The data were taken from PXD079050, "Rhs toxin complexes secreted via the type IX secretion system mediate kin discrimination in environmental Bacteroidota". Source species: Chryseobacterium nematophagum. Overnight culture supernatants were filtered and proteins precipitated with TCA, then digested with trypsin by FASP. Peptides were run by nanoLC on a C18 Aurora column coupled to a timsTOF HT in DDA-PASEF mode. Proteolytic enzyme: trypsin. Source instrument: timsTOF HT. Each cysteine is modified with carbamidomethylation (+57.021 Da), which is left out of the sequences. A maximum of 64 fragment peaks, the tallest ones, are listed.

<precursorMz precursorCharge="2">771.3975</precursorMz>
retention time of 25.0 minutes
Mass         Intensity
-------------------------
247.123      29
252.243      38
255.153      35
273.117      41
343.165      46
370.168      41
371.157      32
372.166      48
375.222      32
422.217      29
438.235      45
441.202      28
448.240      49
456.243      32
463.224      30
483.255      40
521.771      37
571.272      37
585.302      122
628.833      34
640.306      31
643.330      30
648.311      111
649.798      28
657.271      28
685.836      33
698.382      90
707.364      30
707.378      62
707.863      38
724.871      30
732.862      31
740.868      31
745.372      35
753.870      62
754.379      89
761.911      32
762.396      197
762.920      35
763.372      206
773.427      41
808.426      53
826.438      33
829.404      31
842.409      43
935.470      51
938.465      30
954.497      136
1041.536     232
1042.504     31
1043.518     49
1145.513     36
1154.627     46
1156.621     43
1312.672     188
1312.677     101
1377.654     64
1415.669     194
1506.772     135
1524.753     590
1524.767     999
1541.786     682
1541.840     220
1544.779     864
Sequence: QTGTISQQLHSDVK
Probability correct: 0.99
PTMs: none | Elemental formula: C64H108N20O24 | Theoretical neutral mass: 1540.7845 Da | Explained intensity: 30% | Bonds covered: 9 of 13 | Taxon: Chryseobacterium nematophagum | Residues whose order the peaks leave open: G3-T4, S11-K14
Peak annotations: 370.17 is b4-H2O, 371.16 is b4-NH3, 448.24 is y4, 483.26 is b5-H2O, 571.27 is b6-NH3, 585.30 is y5, 640.31 is b12-NH3++, 698.38 is y6, 707.36 is y13++, 707.86 is y13++ M+1, 762.40 is precursor-H2O++, 808.43 is y7-H2O, 826.44 is y7, 954.50 is y8, 1041.54 is y9, 1154.63 is y10, 1312.68 is y12, 1377.65 is b13-H2O, 1541.79 is precursor